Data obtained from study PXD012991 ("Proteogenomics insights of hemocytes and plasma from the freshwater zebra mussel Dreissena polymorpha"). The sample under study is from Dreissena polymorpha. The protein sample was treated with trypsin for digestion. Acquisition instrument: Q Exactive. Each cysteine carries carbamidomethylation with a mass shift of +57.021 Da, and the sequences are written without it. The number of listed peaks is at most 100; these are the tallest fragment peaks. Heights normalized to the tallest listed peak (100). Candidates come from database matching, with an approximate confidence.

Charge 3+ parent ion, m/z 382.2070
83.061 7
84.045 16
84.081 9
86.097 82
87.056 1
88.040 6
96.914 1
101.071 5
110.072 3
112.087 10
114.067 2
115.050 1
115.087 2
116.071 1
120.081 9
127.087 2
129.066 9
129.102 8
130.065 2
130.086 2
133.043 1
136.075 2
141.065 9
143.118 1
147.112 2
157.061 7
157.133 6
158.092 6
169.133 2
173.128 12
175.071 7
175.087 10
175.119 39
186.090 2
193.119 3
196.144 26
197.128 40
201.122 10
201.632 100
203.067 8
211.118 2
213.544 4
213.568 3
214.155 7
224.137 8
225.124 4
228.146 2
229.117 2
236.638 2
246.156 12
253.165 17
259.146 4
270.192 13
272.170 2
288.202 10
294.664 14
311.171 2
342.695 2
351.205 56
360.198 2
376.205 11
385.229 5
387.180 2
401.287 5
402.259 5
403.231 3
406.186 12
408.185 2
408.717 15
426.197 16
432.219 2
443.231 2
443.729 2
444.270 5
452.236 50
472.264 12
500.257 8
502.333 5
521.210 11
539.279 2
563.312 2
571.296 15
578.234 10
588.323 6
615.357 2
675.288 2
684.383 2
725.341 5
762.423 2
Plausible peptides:
1. QLSDIADARR - firm
Mass error: -0.4 ppm
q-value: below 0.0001
From protein: Ribosomal protein L19 (DPMN_022613, A0A9D4NQE4)
Residues: 154-163
Organism: Dreissena polymorpha
Neutral mass: 1143.599 Da
What each peak is:
84.045 immonium Q-NH3
86.097 immonium L/I
88.040 immonium D
101.071 a1
112.087 immonium R-NH3
158.092 y1-NH3
173.128 int LS-CO
175.071 int SD-CO
175.119 y1
193.119 y3-NH3^2+
201.122 int LS
201.632 y3^2+
203.067 int SD
214.155 a2
224.137 b2-H2O
225.124 b2-NH3
228.146 int AR
229.117 int DI
259.146 y4^2+
294.664 y5^2+
311.171 b3-H2O
342.695 y6-NH3^2+
351.205 y6^2+
376.205 prec-H2O^3+
385.229 y3-NH3
402.259 y3
408.717 y7^2+
426.197 b4-H2O
443.231 y8-H2O^2+
452.236 y8^2+
500.257 y4-NH3
539.279 b5-H2O
571.296 y5-NH3
588.323 y5
684.383 y6-NH3
725.341 b7-H2O